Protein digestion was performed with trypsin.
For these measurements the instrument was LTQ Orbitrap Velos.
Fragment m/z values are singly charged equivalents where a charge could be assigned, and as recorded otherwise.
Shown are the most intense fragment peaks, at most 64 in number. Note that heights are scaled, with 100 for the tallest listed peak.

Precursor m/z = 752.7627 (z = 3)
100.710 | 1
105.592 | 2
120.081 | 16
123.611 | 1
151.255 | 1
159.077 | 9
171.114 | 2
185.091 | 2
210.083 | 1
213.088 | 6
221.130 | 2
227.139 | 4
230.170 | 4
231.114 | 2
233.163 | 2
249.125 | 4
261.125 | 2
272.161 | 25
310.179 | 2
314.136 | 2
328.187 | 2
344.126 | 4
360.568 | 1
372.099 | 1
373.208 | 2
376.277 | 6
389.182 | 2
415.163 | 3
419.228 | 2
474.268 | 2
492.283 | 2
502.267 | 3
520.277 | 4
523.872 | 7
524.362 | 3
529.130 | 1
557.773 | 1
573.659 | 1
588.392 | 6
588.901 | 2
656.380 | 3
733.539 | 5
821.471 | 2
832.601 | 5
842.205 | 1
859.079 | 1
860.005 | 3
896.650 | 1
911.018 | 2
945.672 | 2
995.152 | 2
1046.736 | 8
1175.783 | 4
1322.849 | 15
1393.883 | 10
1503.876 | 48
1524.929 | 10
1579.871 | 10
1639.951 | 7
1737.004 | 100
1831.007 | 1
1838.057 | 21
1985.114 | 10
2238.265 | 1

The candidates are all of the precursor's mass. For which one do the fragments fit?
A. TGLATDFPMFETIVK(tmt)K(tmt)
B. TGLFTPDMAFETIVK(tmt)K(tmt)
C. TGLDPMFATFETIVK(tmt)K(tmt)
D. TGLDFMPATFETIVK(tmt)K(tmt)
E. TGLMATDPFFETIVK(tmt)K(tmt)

TGLFTPDMAFETIVK(tmt)K(tmt) (B).

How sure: secure
Peaks accounted for: 120.081 = F immonium, 159.077 = b2, 171.114 = GL internal, 185.091 = PD-CO internal, 213.088 = PD internal, 221.130 = FT-CO internal, 230.170 = cleaved tag, 231.114 = FT-H2O internal, 249.125 = FT internal, 272.161 = b3, 314.136 = TPD internal, 344.126 = PDM internal, 376.277 = y1, 415.163 = PDMA internal, 419.228 = b4, 492.283 = a5, 502.267 = b5-H2O, 520.277 = b5, 523.872 = y5 2+, 588.392 = y6 2+, 733.539 = y2, 832.601 = y3, 860.005 = y11-H2O 2+, 911.018 = y12-NH3 2+, 1046.736 = y5, 1175.783 = y6, 1322.849 = y7, 1393.883 = y8, 1524.929 = y9, 1639.951 = y10, 1737.004 = y11, 1838.057 = y12, 1985.114 = y13